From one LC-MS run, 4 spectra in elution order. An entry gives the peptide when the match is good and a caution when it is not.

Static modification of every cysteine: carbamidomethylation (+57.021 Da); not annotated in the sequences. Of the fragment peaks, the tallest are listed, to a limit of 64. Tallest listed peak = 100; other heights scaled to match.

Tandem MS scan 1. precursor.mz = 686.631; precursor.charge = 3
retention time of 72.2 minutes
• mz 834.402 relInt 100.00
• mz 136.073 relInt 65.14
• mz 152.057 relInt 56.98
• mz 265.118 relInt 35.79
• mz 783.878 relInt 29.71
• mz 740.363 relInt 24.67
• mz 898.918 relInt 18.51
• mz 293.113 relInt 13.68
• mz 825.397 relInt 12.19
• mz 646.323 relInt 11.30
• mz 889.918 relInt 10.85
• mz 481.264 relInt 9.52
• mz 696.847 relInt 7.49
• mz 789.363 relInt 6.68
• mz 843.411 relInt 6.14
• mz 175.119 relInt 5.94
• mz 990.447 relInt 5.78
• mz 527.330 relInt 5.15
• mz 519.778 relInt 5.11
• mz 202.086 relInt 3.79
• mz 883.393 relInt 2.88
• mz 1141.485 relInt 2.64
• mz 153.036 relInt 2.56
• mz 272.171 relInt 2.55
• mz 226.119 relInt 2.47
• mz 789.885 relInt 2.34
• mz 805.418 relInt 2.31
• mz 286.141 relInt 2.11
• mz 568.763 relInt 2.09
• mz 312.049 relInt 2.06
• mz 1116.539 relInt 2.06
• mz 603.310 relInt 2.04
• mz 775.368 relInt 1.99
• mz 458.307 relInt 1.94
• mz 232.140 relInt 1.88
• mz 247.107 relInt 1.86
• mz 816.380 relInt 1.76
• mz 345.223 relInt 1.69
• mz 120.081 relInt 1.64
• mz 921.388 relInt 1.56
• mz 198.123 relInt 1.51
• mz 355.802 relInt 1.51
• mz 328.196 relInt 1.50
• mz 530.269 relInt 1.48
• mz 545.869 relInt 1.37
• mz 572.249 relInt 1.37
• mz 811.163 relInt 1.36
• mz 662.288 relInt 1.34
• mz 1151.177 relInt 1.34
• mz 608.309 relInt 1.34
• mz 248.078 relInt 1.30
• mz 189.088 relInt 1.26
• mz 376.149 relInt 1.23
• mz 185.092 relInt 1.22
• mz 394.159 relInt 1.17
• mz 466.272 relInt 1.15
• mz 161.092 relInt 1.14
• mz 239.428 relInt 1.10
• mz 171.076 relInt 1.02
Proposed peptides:
  YETSSTSAGDRYDS(ph)LLGR | 99%
Formula: C82H129N24O36P
Calculated mass: 2056.8739 Da
Cleavages seen: 6 of 17
Observed mass: 2056.871 Da
Identified fragments:
• mz 834.402 relInt 100.00 ion y16-H3PO4^2
• mz 136.073 relInt 65.14 ion imm. Y
• mz 152.057 relInt 56.98 ion unknown
• mz 265.118 relInt 35.79 ion a2
• mz 783.878 relInt 29.71 ion y15-H3PO4^2
• mz 740.363 relInt 24.67 ion y14-H3PO4^2
• mz 898.918 relInt 18.51 ion y17-H3PO4^2
• mz 293.113 relInt 13.68 ion b2
• mz 825.397 relInt 12.19 ion unknown
• mz 646.323 relInt 11.30 ion y12-H3PO4^2
• mz 889.918 relInt 10.85 ion unknown
• mz 481.264 relInt 9.52 ion y8-H3PO4^2
• mz 696.847 relInt 7.49 ion y13-H3PO4^2
• mz 789.363 relInt 6.68 ion unknown
• mz 843.411 relInt 6.14 ion unknown
• mz 175.119 relInt 5.94 ion y1
• mz 990.447 relInt 5.78 ion unknown
• mz 527.330 relInt 5.15 ion y5-H3PO4
• mz 519.778 relInt 5.11 ion unknown
• mz 202.086 relInt 3.79 ion unknown
• mz 883.393 relInt 2.88 ion y16^2
• mz 1141.485 relInt 2.64 ion unknown
• mz 153.036 relInt 2.56 ion unknown
• mz 272.171 relInt 2.55 ion unknown
• mz 226.119 relInt 2.47 ion unknown
• mz 789.885 relInt 2.34 ion unknown
• mz 805.418 relInt 2.31 ion y7-H3PO4
• mz 286.141 relInt 2.11 ion unknown
• mz 568.763 relInt 2.09 ion unknown
• mz 312.049 relInt 2.06 ion unknown
• mz 1116.539 relInt 2.06 ion unknown
• mz 603.310 relInt 2.04 ion unknown
• mz 775.368 relInt 1.99 ion unknown
• mz 458.307 relInt 1.94 ion y4
• mz 232.140 relInt 1.88 ion y2
• mz 247.107 relInt 1.86 ion unknown
• mz 816.380 relInt 1.76 ion unknown
• mz 345.223 relInt 1.69 ion y3
• mz 120.081 relInt 1.64 ion unknown
• mz 921.388 relInt 1.56 ion unknown
• mz 198.123 relInt 1.51 ion unknown
• mz 355.802 relInt 1.51 ion unknown
• mz 328.196 relInt 1.50 ion y3-NH3
• mz 530.269 relInt 1.48 ion unknown
• mz 545.869 relInt 1.37 ion unknown
• mz 572.249 relInt 1.37 ion unknown
• mz 811.163 relInt 1.36 ion unknown
• mz 662.288 relInt 1.34 ion unknown
• mz 1151.177 relInt 1.34 ion unknown
• mz 608.309 relInt 1.34 ion unknown
• mz 248.078 relInt 1.30 ion unknown
• mz 189.088 relInt 1.26 ion internal-TS
• mz 376.149 relInt 1.23 ion b3-H2O
• mz 185.092 relInt 1.22 ion unknown
• mz 394.159 relInt 1.17 ion b3
• mz 466.272 relInt 1.15 ion unknown
• mz 161.092 relInt 1.14 ion internal-TS-CO
• mz 239.428 relInt 1.10 ion unknown
• mz 171.076 relInt 1.02 ion internal-TS-H2O

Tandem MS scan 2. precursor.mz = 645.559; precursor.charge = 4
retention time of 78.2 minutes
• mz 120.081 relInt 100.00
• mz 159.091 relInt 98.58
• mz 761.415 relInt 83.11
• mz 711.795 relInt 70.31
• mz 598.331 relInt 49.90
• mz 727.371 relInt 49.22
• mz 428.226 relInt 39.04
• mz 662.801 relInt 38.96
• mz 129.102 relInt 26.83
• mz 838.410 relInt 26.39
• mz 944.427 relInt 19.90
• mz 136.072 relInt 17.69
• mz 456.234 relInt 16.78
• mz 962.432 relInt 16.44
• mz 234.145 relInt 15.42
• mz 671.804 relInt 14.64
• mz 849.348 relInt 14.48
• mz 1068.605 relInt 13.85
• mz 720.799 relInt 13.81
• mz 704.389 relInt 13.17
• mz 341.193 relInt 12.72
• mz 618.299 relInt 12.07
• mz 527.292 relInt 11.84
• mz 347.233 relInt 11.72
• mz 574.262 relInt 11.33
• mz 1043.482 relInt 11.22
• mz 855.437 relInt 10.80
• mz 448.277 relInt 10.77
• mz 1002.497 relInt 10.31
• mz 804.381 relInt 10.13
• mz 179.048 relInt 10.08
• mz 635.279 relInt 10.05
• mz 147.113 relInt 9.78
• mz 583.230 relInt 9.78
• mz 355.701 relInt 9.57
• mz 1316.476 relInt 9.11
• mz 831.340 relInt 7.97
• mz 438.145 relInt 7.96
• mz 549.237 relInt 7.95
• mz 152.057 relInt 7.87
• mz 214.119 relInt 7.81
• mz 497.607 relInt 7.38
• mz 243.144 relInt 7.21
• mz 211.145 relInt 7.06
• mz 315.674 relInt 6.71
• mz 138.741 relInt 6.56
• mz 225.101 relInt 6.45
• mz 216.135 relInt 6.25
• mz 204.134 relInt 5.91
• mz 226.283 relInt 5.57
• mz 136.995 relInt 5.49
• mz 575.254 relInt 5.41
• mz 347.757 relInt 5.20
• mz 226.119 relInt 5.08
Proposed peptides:
  GAWGNNMNSGLNKS(ph)PPLGGAQTISK | 75%
  GAWGNNMNS(ph)GLNKSPPLGGAQTISK | 15%
Observed mass: 2578.207 Da
Identified fragments, taking the likeliest candidate:
• mz 120.081 relInt 100.00 ion unknown
• mz 159.091 relInt 98.58 ion imm. W
• mz 761.415 relInt 83.11 ion y8
• mz 711.795 relInt 70.31 ion unknown
• mz 598.331 relInt 49.90 ion unknown
• mz 727.371 relInt 49.22 ion unknown
• mz 428.226 relInt 39.04 ion unknown
• mz 662.801 relInt 38.96 ion unknown
• mz 129.102 relInt 26.83 ion y1-H2O
• mz 838.410 relInt 26.39 ion unknown
• mz 944.427 relInt 19.90 ion unknown
• mz 136.072 relInt 17.69 ion unknown
• mz 456.234 relInt 16.78 ion unknown
• mz 962.432 relInt 16.44 ion unknown
• mz 234.145 relInt 15.42 ion y2
• mz 671.804 relInt 14.64 ion unknown
• mz 849.348 relInt 14.48 ion unknown
• mz 1068.605 relInt 13.85 ion y11
• mz 720.799 relInt 13.81 ion unknown
• mz 704.389 relInt 13.17 ion y7
• mz 341.193 relInt 12.72 ion unknown
• mz 618.299 relInt 12.07 ion y12^2
• mz 527.292 relInt 11.84 ion unknown
• mz 347.233 relInt 11.72 ion y3
• mz 574.262 relInt 11.33 ion unknown
• mz 1043.482 relInt 11.22 ion unknown
• mz 855.437 relInt 10.80 ion unknown
• mz 448.277 relInt 10.77 ion y4
• mz 1002.497 relInt 10.31 ion unknown
• mz 804.381 relInt 10.13 ion b16-H3PO4^2
• mz 179.048 relInt 10.08 ion unknown
• mz 635.279 relInt 10.05 ion unknown
• mz 147.113 relInt 9.78 ion y1
• mz 583.230 relInt 9.78 ion b6-NH3
• mz 355.701 relInt 9.57 ion unknown
• mz 1316.476 relInt 9.11 ion unknown
• mz 831.340 relInt 7.97 ion unknown
• mz 438.145 relInt 7.96 ion unknown
• mz 549.237 relInt 7.95 ion unknown
• mz 152.057 relInt 7.87 ion unknown
• mz 214.119 relInt 7.81 ion unknown
• mz 497.607 relInt 7.38 ion unknown
• mz 243.144 relInt 7.21 ion unknown
• mz 211.145 relInt 7.06 ion unknown
• mz 315.674 relInt 6.71 ion y6-NH3^2
• mz 138.741 relInt 6.56 ion unknown
• mz 225.101 relInt 6.45 ion unknown
• mz 216.135 relInt 6.25 ion y2-H2O
• mz 204.134 relInt 5.91 ion unknown
• mz 226.283 relInt 5.57 ion unknown
• mz 136.995 relInt 5.49 ion unknown
• mz 575.254 relInt 5.41 ion unknown
• mz 347.757 relInt 5.20 ion unknown
• mz 226.119 relInt 5.08 ion unknown

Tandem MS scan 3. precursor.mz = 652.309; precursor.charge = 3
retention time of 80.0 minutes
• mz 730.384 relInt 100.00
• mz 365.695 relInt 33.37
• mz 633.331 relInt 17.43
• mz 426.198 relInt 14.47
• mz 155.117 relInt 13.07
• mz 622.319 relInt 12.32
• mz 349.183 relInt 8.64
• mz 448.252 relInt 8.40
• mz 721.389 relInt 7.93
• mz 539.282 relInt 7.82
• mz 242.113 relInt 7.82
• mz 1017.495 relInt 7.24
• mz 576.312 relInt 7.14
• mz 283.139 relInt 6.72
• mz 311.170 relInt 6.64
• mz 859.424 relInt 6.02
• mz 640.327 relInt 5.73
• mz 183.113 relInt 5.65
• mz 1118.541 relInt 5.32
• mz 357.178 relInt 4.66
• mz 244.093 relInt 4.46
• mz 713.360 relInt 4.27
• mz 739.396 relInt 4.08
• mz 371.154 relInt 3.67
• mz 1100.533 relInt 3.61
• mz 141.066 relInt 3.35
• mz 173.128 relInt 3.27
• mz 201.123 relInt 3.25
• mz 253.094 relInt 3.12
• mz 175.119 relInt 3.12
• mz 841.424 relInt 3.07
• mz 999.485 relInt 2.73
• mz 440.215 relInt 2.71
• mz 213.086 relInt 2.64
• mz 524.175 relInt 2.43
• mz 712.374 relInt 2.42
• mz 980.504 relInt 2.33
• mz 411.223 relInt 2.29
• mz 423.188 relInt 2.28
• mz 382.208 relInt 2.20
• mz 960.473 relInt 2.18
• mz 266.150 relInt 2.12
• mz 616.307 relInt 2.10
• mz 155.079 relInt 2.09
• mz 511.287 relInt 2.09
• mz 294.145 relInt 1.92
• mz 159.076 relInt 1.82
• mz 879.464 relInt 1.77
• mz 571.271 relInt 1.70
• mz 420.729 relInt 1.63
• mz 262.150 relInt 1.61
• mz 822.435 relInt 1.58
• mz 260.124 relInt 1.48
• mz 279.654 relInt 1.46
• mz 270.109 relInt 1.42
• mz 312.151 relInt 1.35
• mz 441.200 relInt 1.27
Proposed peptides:
  S(ph)IQDLTVTGTEPGQVSSR | 99%
Formula: C77H132N23O34P
Calculated mass: 1953.9045 Da
Cleavages seen: 12 of 17
Observed mass: 1953.905 Da
Identified fragments:
• mz 730.384 relInt 100.00 ion y7
• mz 365.695 relInt 33.37 ion y7^2
• mz 633.331 relInt 17.43 ion y6
• mz 426.198 relInt 14.47 ion b4-H3PO4
• mz 155.117 relInt 13.07 ion unknown
• mz 622.319 relInt 12.32 ion unknown
• mz 349.183 relInt 8.64 ion y3
• mz 448.252 relInt 8.40 ion y4
• mz 721.389 relInt 7.93 ion unknown
• mz 539.282 relInt 7.82 ion b5-H3PO4
• mz 242.113 relInt 7.82 ion internal-TGT-H2O
• mz 1017.495 relInt 7.24 ion y10
• mz 576.312 relInt 7.14 ion y5
• mz 283.139 relInt 6.72 ion internal-PGQ
• mz 311.170 relInt 6.64 ion b3-H3PO4
• mz 859.424 relInt 6.02 ion y8
• mz 640.327 relInt 5.73 ion b6-H3PO4
• mz 183.113 relInt 5.65 ion b2-H3PO4
• mz 1118.541 relInt 5.32 ion y11
• mz 357.178 relInt 4.66 ion y7-NH3^2
• mz 244.093 relInt 4.46 ion internal-QD
• mz 713.360 relInt 4.27 ion y7-NH3
• mz 739.396 relInt 4.08 ion b7-H3PO4
• mz 371.154 relInt 3.67 ion unknown
• mz 1100.533 relInt 3.61 ion y11-H2O
• mz 141.066 relInt 3.35 ion internal-TG-H2O
• mz 173.128 relInt 3.27 ion internal-TV-CO
• mz 201.123 relInt 3.25 ion internal-TV
• mz 253.094 relInt 3.12 ion a2
• mz 175.119 relInt 3.12 ion y1
• mz 841.424 relInt 3.07 ion unknown
• mz 999.485 relInt 2.73 ion y10-H2O
• mz 440.215 relInt 2.71 ion unknown
• mz 213.086 relInt 2.64 ion unknown
• mz 524.175 relInt 2.43 ion b4
• mz 712.374 relInt 2.42 ion y7-H2O
• mz 980.504 relInt 2.33 ion unknown
• mz 411.223 relInt 2.29 ion unknown
• mz 423.188 relInt 2.28 ion unknown
• mz 382.208 relInt 2.20 ion internal-PGQV
• mz 960.473 relInt 2.18 ion y9
• mz 266.150 relInt 2.12 ion unknown
• mz 616.307 relInt 2.10 ion y6-NH3
• mz 155.079 relInt 2.09 ion unknown
• mz 511.287 relInt 2.09 ion unknown
• mz 294.145 relInt 1.92 ion unknown
• mz 159.076 relInt 1.82 ion internal-TG
• mz 879.464 relInt 1.77 ion unknown
• mz 571.271 relInt 1.70 ion unknown
• mz 420.729 relInt 1.63 ion unknown
• mz 262.150 relInt 1.61 ion y2
• mz 822.435 relInt 1.58 ion unknown
• mz 260.124 relInt 1.48 ion internal-TGT
• mz 279.654 relInt 1.46 ion y5-H2O^2
• mz 270.109 relInt 1.42 ion unknown
• mz 312.151 relInt 1.35 ion unknown
• mz 441.200 relInt 1.27 ion unknown

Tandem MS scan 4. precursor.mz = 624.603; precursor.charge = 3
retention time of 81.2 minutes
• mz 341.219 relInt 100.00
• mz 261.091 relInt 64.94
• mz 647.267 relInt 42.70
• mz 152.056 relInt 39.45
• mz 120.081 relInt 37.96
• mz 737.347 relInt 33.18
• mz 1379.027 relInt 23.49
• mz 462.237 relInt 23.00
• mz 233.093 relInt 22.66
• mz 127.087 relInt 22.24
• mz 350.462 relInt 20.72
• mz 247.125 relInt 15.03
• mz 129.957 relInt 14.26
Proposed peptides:
  MEIGDTLSTAEESS(ph)PPK | 30%
  MEIGDTLS(ph)TAEESSPPK | 15%
  MEIGDTLSTAEES(ph)SPPK | 10%
Observed mass: 1870.787 Da
Identified fragments, taking the likeliest candidate:
• mz 341.219 relInt 100.00 ion y3
• mz 261.091 relInt 64.94 ion b2
• mz 647.267 relInt 42.70 ion b6
• mz 152.056 relInt 39.45 ion unknown
• mz 120.081 relInt 37.96 ion unknown
• mz 737.347 relInt 33.18 ion unknown
• mz 1379.027 relInt 23.49 ion unknown
• mz 462.237 relInt 23.00 ion unknown
• mz 233.093 relInt 22.66 ion a2
• mz 127.087 relInt 22.24 ion unknown
• mz 350.462 relInt 20.72 ion unknown
• mz 247.125 relInt 15.03 ion unknown
• mz 129.957 relInt 14.26 ion unknown

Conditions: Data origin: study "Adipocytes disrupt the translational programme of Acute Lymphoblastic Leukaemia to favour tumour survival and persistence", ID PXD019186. The sample was prepared from Homo sapiens. Sample details: strain: Nalm-6; material: leukaemia cells isolated from co-culture; health: acute lymphoblastic leukaemia; medium: RPMI 1640 with 10% FBS; extract: phosphopeptides (TiO2 enrichment). Proteins were proteolysed with trypsin. The peptides were measured on Q Exactive.